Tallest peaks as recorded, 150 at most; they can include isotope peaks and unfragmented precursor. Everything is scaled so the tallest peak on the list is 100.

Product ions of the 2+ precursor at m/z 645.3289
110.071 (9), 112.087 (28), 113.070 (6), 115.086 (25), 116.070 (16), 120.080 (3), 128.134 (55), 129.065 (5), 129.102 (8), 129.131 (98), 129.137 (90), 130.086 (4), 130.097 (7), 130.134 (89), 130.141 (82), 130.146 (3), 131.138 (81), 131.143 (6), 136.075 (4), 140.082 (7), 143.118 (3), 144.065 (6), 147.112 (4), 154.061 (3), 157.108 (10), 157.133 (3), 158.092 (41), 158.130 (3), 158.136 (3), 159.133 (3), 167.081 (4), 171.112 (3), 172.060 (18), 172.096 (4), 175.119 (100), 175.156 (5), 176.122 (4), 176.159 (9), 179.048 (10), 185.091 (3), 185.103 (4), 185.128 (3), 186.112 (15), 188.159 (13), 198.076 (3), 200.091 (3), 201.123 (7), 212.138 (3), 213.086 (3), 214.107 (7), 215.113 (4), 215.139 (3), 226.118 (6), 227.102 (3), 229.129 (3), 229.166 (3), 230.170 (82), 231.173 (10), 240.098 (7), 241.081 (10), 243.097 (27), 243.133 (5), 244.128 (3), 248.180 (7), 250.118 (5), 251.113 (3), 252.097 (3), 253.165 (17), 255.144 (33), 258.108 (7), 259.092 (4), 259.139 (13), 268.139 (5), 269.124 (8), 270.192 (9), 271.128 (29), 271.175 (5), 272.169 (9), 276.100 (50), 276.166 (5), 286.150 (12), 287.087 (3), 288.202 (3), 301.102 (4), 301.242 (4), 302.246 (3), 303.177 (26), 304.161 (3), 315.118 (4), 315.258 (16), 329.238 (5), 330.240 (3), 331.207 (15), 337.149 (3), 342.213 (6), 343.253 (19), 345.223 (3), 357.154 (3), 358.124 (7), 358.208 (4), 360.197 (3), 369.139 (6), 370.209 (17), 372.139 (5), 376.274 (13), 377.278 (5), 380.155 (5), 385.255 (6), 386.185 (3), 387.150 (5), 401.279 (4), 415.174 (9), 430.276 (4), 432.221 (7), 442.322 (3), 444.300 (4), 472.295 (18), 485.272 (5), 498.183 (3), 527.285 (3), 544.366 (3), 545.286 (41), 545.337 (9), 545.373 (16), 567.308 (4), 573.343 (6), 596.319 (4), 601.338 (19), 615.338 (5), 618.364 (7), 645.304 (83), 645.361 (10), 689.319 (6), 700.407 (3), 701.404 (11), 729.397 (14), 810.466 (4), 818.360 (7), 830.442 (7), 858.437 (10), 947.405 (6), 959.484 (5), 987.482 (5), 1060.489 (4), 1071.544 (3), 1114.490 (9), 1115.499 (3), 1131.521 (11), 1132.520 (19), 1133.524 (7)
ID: (tmt)-IEEQEEQR
ID confidence: almost certain
Other contenders: nothing close
PTMs: a TMT 6/10/11-plex tag on the N-terminus
Chemical formula: C50[13C]4H89N14[15N]O21
Theoretical neutral mass: 1288.6462 Da
Error: -2.3 ppm
Bond coverage: 7 of 7
Protein: Eukaryotic translation initiation factor 4 gamma 3 (EIF4G3, O43432)
Residues: 1005-1012
Order not fixed by the main ion series: none
Interpreted peaks: 175.119 is y1, 303.177 is y2, 432.221 is y3, 689.319 is y5, 818.360 is y6, 947.405 is y7, 343.253 is b1, 472.295 is b2, 601.338 is b3, 729.397 is b4, 858.437 is b5, 987.482 is b6, 157.108 is y1-H2O, 158.092 is y1-NH3, 286.150 is y2-NH3, 315.258 is a1, 444.300 is a2, 573.343 is a3, 701.404 is a4, 830.442 is a5, 959.484 is a6, 369.139 is EEQ-H2O internal, 387.150 is EEQ internal, 112.087 is R-NH3 immonium, 230.170 is tag ion, 128.134 is tag reporter, 129.131 is tag reporter, 129.137 is tag reporter, 130.134 is tag reporter, 130.141 is tag reporter, 130.146 is tag reporter, 131.138 is tag reporter, 131.143 is tag reporter, 176.122 is y1 iso1, 231.173 is tag ion iso1

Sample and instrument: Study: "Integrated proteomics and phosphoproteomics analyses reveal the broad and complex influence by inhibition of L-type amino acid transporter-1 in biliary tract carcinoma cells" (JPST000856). This sample is of Homo sapiens origin. Conditions of this sample: strain: KKU-100; material: biliary tract cancer cells; extract: whole proteome. The peptides come from proteins digested with trypsin. The spectra were recorded on Q Exactive.